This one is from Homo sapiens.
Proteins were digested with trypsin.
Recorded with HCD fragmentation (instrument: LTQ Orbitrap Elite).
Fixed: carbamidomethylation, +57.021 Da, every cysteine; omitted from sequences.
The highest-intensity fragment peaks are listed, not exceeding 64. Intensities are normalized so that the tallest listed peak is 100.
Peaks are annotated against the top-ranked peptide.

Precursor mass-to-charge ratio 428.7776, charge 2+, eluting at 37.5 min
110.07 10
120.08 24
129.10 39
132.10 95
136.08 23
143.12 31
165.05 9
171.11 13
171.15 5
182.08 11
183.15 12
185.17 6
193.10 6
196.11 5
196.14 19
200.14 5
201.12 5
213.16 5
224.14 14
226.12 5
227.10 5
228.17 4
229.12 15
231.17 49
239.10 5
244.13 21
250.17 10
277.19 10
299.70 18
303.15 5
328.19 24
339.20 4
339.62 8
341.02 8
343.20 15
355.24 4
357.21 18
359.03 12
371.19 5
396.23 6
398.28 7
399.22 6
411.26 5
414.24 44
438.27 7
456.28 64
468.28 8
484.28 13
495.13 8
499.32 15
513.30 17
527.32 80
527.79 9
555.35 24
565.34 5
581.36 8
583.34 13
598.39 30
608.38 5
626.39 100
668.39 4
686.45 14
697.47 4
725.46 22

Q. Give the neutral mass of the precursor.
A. 855.541 Da [(m/z − 1.00728) × 2].

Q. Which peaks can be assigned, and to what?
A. 132.10 y1 +L, 231.17 y2 +V, 686.45 y6, 171.11 b2 +AV, 414.24 b4 +KD, 527.32 b5 +L, 626.39 b6 +V, 725.46 b7 +V, 213.16 y2-H2O, 396.23 b4-H2O, 608.38 b6-H2O, 143.12 a2, 499.32 a5, 598.39 a6, 201.12 int DL-CO, 228.17 int VK, 229.12 int DL, 244.13 int KD, 328.19 int DLV, 343.20 int VKD, 357.21 int KDL, 456.28 int VKDL

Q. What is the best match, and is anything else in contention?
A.
1. AVKDLVVL (98%)

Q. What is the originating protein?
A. Heat shock protein HSP 90-beta (HSP90AB1, P08238), residues 650 to 657; the same sequence is also encoded elsewhere (other genes: 1).

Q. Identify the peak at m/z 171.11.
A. m/z 171.11 is identified as b2, representing the first 2 residues (AV), charge 1+.

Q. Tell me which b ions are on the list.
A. b2, b4, b5, b6 and b7.